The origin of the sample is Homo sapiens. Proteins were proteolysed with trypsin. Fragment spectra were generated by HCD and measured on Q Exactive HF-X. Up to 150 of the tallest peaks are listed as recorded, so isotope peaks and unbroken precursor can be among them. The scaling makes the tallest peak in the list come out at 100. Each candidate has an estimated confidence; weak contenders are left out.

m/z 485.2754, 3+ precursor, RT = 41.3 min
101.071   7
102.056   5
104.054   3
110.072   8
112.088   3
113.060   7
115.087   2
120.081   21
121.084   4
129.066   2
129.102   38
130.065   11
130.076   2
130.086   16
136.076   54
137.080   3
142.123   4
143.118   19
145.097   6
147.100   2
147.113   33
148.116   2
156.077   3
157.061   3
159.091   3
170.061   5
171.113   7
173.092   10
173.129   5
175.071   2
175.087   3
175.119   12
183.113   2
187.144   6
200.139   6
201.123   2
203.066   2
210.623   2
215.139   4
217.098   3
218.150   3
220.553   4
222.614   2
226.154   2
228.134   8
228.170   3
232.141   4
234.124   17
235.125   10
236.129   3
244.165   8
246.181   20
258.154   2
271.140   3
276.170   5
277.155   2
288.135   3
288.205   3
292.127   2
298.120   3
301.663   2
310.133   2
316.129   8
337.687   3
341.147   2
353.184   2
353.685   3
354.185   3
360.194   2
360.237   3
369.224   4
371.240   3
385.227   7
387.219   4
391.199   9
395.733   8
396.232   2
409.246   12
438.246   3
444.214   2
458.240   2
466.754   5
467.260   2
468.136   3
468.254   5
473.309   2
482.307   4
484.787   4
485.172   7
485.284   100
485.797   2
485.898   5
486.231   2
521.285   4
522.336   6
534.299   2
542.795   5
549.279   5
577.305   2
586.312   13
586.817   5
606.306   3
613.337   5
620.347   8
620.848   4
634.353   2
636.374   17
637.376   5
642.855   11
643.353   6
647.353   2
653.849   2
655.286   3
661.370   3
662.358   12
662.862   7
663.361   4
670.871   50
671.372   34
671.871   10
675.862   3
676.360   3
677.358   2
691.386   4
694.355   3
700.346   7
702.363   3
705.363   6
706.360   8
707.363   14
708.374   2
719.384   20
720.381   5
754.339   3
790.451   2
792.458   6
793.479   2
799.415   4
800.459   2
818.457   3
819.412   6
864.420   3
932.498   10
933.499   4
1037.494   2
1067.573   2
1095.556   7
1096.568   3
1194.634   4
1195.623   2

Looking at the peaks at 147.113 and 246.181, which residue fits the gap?
gap=99.068; residue=valine (V); residue mass=99.068

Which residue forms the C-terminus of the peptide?
Lysine, symbol K.

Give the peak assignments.
147.113 → y1 +K
246.181 → y2 +V
409.246 → y3 +Y
636.374 → y5 +NL
792.458 → y7 +GV
620.347 → y10++ +RYQ
670.871 → y11++ +T
215.139 → b2 +IT
371.240 → b3 +R
534.299 → b4 +Y
662.358 → b5 +Q
719.384 → b6 +G
360.194 → b6++
818.457 → b7 +V
932.498 → b8 +N
466.754 → b8++
129.102 → y1-H2O
130.086 → y1-NH3
228.170 → y2-H2O
702.363 → b6-NH3
458.240 → b8-NH3++
187.144 → a2
691.386 → a6
271.140 → internal GVN
391.199 → internal NLY
549.279 → internal TRYQ
101.071 → Imm-Q
112.088 → Imm-R-NH3
136.076 → Imm-Y
137.080 → Imm-Y isotope
148.116 → y1 isotope
467.260 → b8++ isotope
620.848 → y10++ isotope
637.376 → y5 isotope
663.361 → b5 isotope
671.372 → y11++ isotope
671.871 → y11++ 2nd isotope
933.499 → b8 isotope

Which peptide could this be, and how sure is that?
{"ITRYQGVNLYVK": 0.99}
Looks chimeric with: TAVCDIPPR, 2+, precursor 486.25. Ions: b2 173.092, y1 175.119, y3 369.224, y4 482.307, y6 700.346, y7 799.415